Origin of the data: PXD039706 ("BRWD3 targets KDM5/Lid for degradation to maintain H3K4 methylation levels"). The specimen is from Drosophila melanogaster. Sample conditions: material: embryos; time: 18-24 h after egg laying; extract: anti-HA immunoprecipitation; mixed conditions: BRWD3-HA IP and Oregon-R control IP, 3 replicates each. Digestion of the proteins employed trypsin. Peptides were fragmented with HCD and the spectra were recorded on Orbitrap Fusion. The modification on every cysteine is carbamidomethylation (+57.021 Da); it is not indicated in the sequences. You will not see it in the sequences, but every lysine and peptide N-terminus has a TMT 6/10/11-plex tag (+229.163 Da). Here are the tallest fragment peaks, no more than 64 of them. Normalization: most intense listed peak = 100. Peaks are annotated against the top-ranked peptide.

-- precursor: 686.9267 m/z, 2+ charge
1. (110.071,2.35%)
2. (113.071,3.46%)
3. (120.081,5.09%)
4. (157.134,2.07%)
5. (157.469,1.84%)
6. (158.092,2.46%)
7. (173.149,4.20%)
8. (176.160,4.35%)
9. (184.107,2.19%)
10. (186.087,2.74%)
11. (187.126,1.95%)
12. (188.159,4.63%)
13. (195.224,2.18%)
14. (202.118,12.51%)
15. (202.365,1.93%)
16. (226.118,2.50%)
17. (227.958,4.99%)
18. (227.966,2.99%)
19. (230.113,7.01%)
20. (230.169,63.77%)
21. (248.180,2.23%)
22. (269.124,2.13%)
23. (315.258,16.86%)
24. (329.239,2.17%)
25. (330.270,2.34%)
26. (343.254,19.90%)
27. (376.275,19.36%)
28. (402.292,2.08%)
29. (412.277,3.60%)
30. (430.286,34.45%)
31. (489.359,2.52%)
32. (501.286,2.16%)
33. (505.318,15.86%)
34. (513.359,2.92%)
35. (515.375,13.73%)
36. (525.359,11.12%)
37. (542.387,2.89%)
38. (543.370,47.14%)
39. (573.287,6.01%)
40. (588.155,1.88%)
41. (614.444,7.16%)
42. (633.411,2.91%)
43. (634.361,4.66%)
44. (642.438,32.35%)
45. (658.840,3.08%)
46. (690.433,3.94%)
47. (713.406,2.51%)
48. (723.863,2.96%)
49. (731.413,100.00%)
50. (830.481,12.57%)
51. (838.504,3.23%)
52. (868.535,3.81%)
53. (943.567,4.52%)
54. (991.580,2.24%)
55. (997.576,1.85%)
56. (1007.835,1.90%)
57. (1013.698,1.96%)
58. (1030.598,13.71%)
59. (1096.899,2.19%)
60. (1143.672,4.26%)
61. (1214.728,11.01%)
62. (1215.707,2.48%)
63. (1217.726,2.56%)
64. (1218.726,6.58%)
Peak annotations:
376.275,y1+
505.318,y2+
634.361,y3+
731.413,y4+
830.481,y5+
943.567,y6+
1030.598,y7+
343.254,b1+
430.286,b2+
543.370,b3+
642.438,b4+
868.535,b6+
997.576,b7+
713.406,y4-H2O+
412.277,b2-H2O+
525.359,b3-H2O+
315.258,a1+
402.292,a2+
515.375,a3+
614.444,a4+
230.169,cleaved tag
Candidates:
#1 ISLVPEEK | 0.99
PTMs: only the fixed ones
Elemental formula: C57[13C]8H111N11[15N]2O18
Precursor error: +0.7 ppm
Cleavages seen: 7 of 7
Source protein: Integrin alpha-PS2 (if, P12080)
Location: 762-769
Protein's organism: Drosophila melanogaster
Residues whose order the peaks leave open: none